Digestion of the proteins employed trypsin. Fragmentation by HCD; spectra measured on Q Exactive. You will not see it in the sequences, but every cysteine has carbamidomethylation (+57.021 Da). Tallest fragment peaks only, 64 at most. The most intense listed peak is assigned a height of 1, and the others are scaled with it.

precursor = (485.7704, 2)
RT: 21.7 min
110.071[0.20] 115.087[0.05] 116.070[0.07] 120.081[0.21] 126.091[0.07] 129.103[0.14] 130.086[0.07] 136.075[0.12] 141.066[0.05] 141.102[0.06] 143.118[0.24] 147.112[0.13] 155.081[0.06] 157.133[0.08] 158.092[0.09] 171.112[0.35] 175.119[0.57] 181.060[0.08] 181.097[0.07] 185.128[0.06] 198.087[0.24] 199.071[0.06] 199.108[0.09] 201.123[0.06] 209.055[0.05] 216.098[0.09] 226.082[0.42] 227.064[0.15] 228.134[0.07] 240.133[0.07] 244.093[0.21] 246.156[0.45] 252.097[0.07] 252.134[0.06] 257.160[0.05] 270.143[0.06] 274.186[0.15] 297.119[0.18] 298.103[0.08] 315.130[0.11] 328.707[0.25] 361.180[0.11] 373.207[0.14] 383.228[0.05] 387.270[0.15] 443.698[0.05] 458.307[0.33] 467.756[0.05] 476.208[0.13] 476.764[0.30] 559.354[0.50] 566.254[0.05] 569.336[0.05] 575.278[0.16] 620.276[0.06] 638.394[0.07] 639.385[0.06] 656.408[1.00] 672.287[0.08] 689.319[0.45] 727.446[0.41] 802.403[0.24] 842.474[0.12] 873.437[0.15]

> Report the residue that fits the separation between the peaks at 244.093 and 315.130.
gap=71.037; residue=alanine (A); residue mass=71.037

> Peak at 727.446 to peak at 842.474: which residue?
The distance between the peaks is 115.028, which fits the residue mass of aspartate (D), 115.027.

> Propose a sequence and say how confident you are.
QDAPTALVR
Confidence: 0.99

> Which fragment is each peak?
157.133 internal AL-CO, 158.092 y1-NH3, 171.112 internal PT-CO, 175.119 y1, 181.097 internal PT-H2O, 185.128 internal AL, 199.108 internal PT, 216.098 a2, 226.082 b2-H2O, 227.064 b2-NH3, 244.093 b2, 252.134 internal APT-H2O, 257.160 y2-NH3, 270.143 internal APT, 274.186 y2, 297.119 b3-H2O, 298.103 b3-NH3, 315.130 b3, 328.707 y6^2, 383.228 internal PTAL, 387.270 y3, 458.307 y4, 476.764 parent-H2O^2, 559.354 y5, 566.254 b6-H2O, 638.394 y6-H2O, 639.385 y6-NH3, 656.408 y6, 727.446 y7, 842.474 y8